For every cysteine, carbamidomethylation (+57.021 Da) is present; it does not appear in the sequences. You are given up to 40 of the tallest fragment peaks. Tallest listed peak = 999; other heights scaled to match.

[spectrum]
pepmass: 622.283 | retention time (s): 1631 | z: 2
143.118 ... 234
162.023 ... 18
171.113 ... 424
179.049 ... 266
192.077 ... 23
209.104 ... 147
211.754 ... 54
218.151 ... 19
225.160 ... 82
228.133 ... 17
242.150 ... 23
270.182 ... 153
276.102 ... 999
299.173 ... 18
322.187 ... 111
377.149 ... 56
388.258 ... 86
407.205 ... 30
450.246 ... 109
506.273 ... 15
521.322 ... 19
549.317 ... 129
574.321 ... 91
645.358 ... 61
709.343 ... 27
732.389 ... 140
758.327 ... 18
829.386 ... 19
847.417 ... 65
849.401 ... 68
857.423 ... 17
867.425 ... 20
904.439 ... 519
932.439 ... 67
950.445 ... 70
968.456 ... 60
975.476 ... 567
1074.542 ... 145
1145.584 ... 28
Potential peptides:
1. AHIQVCGTTPC - 0.99
Molecular formula: C50H82N16O17S2
Bonds covered: 8 of 10
From protein: NuoE, NADH dehydrogenase I, E subunit (nuoE, Q57DU7)
Measured neutral mass: 1242.551 Da
Specificity: one end was not made by the enzyme
Order not shown by the fragments: A1-H2, G7-T8
Peak assignments: y1 (179.049) | b2 (209.104) | int QV (228.133) | int IQ (242.150) | y2 (276.102) | b3 (322.187) | y3 (377.149) | b4 (450.246) | a5 (521.322) | b5 (549.317) | b6 (709.343) | b8-H2O (849.401) | b8 (867.425) | b9-H2O (950.445) | b9 (968.456)

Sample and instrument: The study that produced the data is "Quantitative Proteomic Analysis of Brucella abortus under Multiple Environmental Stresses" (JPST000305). The sample derives from Brucella abortus. Sample conditions: strain: 104-M; material: cells. Digested with trypsin. Spectra were acquired on Q Exactive.